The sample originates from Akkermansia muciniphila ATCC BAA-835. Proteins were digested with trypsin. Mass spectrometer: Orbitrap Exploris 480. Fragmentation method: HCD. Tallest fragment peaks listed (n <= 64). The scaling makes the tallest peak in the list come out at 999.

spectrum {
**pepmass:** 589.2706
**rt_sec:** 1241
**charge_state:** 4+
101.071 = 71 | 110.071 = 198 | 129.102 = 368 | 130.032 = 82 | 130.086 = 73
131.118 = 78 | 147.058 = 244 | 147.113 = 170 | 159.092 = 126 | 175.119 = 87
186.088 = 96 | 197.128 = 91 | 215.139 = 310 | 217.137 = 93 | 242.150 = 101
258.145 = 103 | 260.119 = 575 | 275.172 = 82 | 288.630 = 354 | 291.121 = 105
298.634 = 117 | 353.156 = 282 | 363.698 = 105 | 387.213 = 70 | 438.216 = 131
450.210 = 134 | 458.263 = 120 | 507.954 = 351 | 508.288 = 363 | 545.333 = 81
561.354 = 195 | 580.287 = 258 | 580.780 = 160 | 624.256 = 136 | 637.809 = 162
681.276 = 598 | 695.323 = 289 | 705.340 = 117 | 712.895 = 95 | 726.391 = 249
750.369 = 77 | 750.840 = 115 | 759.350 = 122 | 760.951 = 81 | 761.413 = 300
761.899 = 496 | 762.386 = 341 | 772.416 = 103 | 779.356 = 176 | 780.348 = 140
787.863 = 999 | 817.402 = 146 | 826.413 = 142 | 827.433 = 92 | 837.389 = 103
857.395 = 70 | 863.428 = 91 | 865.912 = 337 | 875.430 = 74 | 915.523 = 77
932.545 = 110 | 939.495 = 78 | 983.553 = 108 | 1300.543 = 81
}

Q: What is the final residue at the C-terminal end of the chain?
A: It is lysine (K).

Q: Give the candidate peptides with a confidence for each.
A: {"HTNPC[Propionamide]GVGQDDEDLRNAWQK": "90%"}

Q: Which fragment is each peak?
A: 101.071 is immonium Q, 110.071 is immonium H, 129.102 is y1-H2O, 130.086 is y1-NH3, 147.113 is y1, 159.092 is immonium W, 186.088 is internal GQ, 258.145 is y2-NH3, 275.172 is y2, 353.156 is b3, 450.210 is b4, 458.263 is y7^2, 624.256 is b5, 637.809 is y10^2, 681.276 is b6, 695.323 is y11^2, 750.840 is y12-NH3^2, 759.350 is y12^2, 779.356 is y13-NH3^2, 780.348 is b7, 787.863 is y13^2, 837.389 is y14^2, 857.395 is y15-NH3^2, 865.912 is y15^2, 915.523 is y7

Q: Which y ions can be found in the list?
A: y1, y2, y7, y10, y11, y12, y13, y14 and y15.

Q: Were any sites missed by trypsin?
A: Cleavage was missed after R15, for a total of 1.